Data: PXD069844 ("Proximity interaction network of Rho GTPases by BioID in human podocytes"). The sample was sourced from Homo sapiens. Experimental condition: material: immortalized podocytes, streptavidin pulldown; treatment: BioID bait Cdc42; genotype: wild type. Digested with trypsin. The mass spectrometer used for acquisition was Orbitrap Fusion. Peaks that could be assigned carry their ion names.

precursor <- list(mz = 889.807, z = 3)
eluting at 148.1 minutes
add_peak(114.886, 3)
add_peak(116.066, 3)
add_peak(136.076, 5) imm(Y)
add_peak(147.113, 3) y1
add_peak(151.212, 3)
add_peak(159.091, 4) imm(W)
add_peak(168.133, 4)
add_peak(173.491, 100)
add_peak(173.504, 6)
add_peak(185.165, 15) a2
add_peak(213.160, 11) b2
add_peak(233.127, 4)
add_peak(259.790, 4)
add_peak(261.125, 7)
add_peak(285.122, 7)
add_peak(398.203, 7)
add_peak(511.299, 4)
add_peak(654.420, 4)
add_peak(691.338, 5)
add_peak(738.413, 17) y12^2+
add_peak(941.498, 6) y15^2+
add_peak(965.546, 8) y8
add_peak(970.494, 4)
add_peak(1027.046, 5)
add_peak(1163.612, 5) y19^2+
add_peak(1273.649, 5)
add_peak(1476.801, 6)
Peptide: IVEPYIAWGYPNLK[Carboxymethyl]SVNELIYK 35%; or something unlisted 65%
Measured neutral mass: 2666.399 Da